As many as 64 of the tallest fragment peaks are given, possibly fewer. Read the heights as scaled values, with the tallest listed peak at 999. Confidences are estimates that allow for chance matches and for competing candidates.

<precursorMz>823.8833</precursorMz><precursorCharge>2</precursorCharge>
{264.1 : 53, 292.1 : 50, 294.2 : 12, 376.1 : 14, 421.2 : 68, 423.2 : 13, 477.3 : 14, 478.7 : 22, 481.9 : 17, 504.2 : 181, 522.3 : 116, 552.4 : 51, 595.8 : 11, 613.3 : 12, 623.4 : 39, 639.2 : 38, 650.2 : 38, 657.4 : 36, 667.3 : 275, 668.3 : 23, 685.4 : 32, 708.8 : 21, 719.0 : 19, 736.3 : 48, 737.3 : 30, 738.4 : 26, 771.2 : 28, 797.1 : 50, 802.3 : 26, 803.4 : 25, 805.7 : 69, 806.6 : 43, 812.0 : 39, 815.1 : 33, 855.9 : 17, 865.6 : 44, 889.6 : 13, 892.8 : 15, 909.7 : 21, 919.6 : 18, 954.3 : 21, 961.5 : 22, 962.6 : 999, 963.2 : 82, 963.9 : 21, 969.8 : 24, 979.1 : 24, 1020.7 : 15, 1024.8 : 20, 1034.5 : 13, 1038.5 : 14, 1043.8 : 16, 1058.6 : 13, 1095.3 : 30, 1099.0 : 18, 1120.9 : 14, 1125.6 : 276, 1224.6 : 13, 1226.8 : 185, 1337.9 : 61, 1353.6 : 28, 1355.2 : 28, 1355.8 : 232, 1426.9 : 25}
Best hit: (+57.02)-YAETYPELAEEFK
Reliability: moderate
Marked peaks: a2 at 264.1; b2 at 292.1; b3 at 421.2; b4-H2O at 504.2; b4 at 522.3; y4 at 552.4; y5 at 623.4; a5 at 657.4; b5-H2O at 667.3; b5-H2O 13C at 668.3; b5 at 685.4; precursor-H2O++ at 815.1; y7 at 865.6; y8 at 962.6; y9 at 1125.6; b10 at 1224.6; y10 at 1226.8; b11 at 1353.6; y11 at 1355.8; y12 at 1426.9

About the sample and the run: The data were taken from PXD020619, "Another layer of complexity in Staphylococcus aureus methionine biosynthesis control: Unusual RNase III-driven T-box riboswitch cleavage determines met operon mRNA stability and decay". Material from Staphylococcus aureus subsp. aureus str. Newman was analysed. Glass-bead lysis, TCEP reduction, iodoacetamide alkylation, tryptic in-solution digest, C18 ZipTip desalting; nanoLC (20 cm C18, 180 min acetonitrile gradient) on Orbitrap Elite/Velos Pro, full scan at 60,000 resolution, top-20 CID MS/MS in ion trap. Conditions of this sample: strain: Newman; material: cells; medium: chemically defined medium without methionine; treatment: methionine addition after methionine deprivation; dose: 10 mM methionine. The enzyme used for digestion was trypsin. MS2 resolution: low (0.5 m/z tolerance).